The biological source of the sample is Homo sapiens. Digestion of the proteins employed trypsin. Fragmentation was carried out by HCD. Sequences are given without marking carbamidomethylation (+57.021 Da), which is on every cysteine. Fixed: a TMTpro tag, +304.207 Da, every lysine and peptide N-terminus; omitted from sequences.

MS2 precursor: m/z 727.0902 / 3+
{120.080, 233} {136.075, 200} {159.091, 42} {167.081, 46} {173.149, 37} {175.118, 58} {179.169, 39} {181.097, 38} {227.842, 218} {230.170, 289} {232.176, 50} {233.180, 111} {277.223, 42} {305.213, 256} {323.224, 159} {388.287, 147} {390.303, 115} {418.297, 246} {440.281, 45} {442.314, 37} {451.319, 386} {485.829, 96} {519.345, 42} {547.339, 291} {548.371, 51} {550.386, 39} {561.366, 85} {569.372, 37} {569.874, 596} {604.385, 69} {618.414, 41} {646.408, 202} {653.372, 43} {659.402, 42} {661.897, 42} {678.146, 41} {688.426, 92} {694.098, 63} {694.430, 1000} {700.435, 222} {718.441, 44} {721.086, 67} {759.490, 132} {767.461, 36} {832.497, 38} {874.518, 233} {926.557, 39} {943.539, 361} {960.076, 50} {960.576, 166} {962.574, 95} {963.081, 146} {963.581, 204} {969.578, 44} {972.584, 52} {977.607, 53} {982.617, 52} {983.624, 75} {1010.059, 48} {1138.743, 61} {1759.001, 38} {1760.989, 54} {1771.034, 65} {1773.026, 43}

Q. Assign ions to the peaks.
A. 451.319 (y1 +K) | 442.314 (y2++ +K) | 485.829 (y3++ +S) | 1138.743 (y5 +PA) | 569.874 (y5++) | 653.372 (y6++ +S(+79.97)) | 418.297 (b1 +I) | 547.339 (b2 +E) | 646.408 (b3 +V) | 759.490 (b4 +L) | 874.518 (b5 +D) | 561.366 (y5-NH3++) | 604.385 (y6-H3PO4++) | 661.897 (y7-H3PO4++) | 718.441 (y8-H3PO4++) | 832.497 (y10-H3PO4++) | 943.539 (b6-H3PO4) | 390.303 (a1) | 519.345 (a2) | 618.414 (a3) | 694.430 (p-H3PO4+++) | 721.086 (p-H2O+++) | 688.426 (int. PASK) | 305.213 (intact tag)

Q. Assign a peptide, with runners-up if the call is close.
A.
* IEVLDS(+79.97)PASKK - 99%

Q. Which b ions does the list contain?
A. b1, b2, b3, b4 and b5.

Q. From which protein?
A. NOP protein chaperone 1 (NOPCHAP1, Q8N5I9), residues 173 to 183.

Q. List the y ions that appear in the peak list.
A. y1, y2, y3, y5 and y6.

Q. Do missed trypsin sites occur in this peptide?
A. Yes; the enzyme missed 1, after K10.